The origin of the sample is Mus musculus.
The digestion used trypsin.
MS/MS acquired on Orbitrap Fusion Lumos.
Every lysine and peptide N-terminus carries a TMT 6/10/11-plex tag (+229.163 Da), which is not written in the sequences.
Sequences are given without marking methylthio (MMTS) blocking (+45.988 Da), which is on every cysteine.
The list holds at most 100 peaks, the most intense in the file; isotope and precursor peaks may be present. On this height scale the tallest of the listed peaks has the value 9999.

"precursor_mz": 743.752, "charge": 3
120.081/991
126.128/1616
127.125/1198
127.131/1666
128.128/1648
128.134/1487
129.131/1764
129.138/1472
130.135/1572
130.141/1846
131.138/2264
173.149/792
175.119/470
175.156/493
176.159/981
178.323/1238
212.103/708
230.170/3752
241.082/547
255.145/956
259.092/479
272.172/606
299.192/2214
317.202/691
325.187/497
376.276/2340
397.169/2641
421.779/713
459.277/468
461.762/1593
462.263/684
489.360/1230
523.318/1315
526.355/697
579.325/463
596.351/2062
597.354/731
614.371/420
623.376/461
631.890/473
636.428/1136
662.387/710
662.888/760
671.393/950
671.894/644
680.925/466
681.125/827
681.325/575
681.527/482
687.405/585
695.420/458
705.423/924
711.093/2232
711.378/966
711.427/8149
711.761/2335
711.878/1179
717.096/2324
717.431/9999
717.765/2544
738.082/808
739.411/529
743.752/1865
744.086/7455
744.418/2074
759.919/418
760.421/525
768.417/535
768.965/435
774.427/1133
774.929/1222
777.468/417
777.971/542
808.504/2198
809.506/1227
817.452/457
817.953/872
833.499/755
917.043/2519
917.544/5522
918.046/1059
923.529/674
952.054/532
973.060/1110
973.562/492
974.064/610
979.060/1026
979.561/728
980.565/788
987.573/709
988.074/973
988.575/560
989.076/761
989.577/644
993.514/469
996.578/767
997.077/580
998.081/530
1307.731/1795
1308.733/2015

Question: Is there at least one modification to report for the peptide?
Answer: Yes, the peptide carries phosphorylation on S1.

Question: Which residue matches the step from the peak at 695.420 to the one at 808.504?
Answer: The gap is 113.084, which matches leucine or isoleucine (L/I), residue mass 113.084.

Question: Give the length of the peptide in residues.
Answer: 16 residues long.

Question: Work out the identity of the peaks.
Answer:
y1 +R 175.12
y2 +P 272.17
y5 +PNL 596.35
y6 +V 695.42
y7 +L 808.50
y8 +D 923.53
y12 1307.73
y15^2+ +PAK 917.04
b1 +S(ph) 397.17
b4^2+ +PAK 461.76
b9^2+ 711.38
b11^2+ +LV 817.45
y2-17 255.15
y5-17 579.33
b9-98^2+ 662.39
p-98^3+ 711.09
p-17^3+ 738.08
p^3+ 743.75
internal PNL 325.19
internal PAK 526.36
tag ion 230.17
reporter 126.13
reporter 127.13
reporter 127.13
reporter 128.13
reporter 128.13
reporter 129.13
reporter 129.14
reporter 130.14
reporter 130.14
reporter 131.14
b4^2+ 13C 462.26
y5 13C 597.35
b9-98^2+ 13C 662.89
b9^2+ 13C 711.88
y7 13C 809.51
b11^2+ 13C 817.95
y12 13C 1308.73

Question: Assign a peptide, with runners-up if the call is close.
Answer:
1) S(ph)PAKPSSLDLVPNLPR (99%)

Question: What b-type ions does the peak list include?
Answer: b1, b4, b9 and b11.